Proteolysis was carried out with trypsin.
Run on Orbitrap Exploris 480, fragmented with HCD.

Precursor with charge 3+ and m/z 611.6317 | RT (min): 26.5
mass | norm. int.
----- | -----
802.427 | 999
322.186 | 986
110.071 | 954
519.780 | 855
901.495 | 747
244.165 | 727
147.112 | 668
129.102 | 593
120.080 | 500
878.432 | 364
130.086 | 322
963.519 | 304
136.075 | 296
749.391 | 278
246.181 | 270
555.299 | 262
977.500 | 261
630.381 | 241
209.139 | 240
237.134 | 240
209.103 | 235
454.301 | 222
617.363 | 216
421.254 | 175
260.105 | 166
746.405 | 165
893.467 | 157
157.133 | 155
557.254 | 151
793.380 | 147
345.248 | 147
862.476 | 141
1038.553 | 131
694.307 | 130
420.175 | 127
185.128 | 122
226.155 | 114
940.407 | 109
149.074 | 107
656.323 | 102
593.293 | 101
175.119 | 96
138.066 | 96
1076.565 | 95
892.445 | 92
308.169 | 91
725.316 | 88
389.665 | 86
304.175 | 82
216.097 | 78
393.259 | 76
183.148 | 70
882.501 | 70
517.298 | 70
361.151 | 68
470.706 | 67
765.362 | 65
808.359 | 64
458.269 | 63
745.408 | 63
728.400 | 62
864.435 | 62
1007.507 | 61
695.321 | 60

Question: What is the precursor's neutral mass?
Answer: The value is 1831.873 Da, the product of (m/z − 1.00728) and 3.

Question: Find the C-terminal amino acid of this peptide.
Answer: K, lysine.

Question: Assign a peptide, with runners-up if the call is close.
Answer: TKDHDGATNFEYPLPK - 99%

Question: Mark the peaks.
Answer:
ion	m/z
immonium H	110.07
y2	244.17
y1	147.11
y1-H2O	129.10
immonium F	120.08
y1-NH3	130.09
immonium Y	136.08
y4	454.30
y5	617.36
y6	746.41
y7	893.47
y2-H2O	226.16
b9	940.41
b7	725.32
b9++	470.71
b8-H2O	808.36
y6-H2O	728.40
y8	1007.51
Probable second peptide in the scan: IAHVGDLGDVVK/2 at m/z 611.84, with b2 185.13, y2 246.18, b3 322.19, y3 345.25, b4 421.25, y5 517.30, y6 630.38, y7 745.41, y8 802.43, b9 878.43, y9 901.50, b10 977.50, y10 1038.55, b11 1076.57